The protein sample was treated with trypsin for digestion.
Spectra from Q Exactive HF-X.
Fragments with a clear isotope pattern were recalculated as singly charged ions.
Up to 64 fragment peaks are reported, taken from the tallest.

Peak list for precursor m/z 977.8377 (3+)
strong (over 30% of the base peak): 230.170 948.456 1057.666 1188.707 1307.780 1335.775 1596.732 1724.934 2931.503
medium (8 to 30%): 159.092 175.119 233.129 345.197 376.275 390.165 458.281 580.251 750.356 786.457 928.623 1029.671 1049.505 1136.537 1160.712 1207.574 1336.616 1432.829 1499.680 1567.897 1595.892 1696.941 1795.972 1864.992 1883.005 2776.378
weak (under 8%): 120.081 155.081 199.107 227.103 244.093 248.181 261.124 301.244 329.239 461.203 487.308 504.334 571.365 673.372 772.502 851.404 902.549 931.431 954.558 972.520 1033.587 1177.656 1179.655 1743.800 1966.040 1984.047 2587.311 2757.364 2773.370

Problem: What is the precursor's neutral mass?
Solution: Take the m/z, subtract 1.00728, multiply what remains by 3, and you get 2930.491 Da.

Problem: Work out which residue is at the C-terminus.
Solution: The residue is arginine (R).

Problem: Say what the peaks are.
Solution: 1335.775 b7, 1188.707 b6, 1057.666 b5, 948.456 y9, 1307.780 a7, 230.170 whole tag, 1724.934 b10, 2931.503 parent, 1596.732 y15, 1160.712 a6, 1207.574 y12, 1136.537 y11, 345.197 b1, 1595.892 b9, 1795.972 b11, 1567.897 a9, 928.623 b4, 1432.829 b8, 1029.671 a5, 1864.992 b12-H2O, 1336.616 y13, 1883.005 b12, 750.356 y7, 580.251 y5, 1049.505 y10, 458.281 b2, 1499.680 y14, 233.129 internal-PY-CO, 1696.941 a10, 390.165 internal-PYE, 175.119 y1, 261.124 internal-PY, 571.365 b3, 1966.040 b13-H2O, 851.404 y8, 1743.800 y16, 1984.047 b13, 461.203 internal-PYEA, 199.107 internal-TP, 120.081 imm(F), 931.431 y9-NH3, 487.308 internal-K(tmt)E, 2587.311 y21

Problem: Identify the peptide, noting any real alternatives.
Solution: (tmt)-DILK(tmt)EMFPYEASTPTGISASC(cam)R
Confidence in the match: 99%

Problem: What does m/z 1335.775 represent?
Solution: m/z 1335.775 represents b7, namely the first 7 residues (DILKEMF), charge 1+.

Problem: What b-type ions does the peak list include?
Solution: b1, b2, b3, b4, b5, b6, b7, b8, b9, b10, b11, b12 and b13.

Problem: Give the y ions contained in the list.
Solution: y1, y5, y7, y8, y9, y10, y11, y12, y13, y14, y15, y16 and y21.

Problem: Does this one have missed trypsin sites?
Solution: 1 found, after K4.